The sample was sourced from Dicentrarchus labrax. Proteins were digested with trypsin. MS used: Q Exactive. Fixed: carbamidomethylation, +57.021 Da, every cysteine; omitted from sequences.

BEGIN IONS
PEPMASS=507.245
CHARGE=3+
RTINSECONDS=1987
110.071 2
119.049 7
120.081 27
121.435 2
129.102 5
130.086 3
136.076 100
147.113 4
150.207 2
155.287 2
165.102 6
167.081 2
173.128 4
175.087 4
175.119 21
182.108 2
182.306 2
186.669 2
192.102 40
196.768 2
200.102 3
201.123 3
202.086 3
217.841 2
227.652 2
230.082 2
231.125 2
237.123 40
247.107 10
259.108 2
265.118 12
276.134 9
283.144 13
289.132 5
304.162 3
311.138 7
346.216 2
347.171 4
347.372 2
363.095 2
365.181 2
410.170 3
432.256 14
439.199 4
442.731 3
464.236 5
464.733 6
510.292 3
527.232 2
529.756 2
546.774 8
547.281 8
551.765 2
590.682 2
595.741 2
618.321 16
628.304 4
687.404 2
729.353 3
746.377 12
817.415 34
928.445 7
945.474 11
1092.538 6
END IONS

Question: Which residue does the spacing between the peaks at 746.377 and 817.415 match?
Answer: Gap 71.038: alanine (A), residue mass 71.037.

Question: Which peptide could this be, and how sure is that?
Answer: YTYFQAQADKER [high]

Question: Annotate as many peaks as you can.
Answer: 175.119 y1+ +R, 304.162 y2+ +E, 432.256 y3+ +K, 547.281 y4+ +D, 618.321 y5+ +A, 746.377 y6+ +Q, 817.415 y7+ +A, 945.474 y8+ +Q, 1092.538 y9+ +F, 546.774 y9++, 628.304 y10++ +Y, 265.118 b2+ +YT, 729.353 y6-NH3+, 365.181 y6-NH3++, 928.445 y8-NH3+, 464.236 y8-H2O++, 247.107 b2-H2O+, 410.170 b3-H2O+, 237.123 a2+, 200.102 internal QA, 276.134 internal FQ, 283.144 internal YF-CO, 311.138 internal YF, 347.171 internal FQA, 439.199 internal YFQ, 120.081 immonium F, 136.076 immonium Y

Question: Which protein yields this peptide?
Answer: Protein transport protein Sec24C (sec24c, A0A8C4IK23), residues 907 to 918.

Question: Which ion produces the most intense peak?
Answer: It is immonium Y at m/z 136.076: the immonium ion of tyrosine.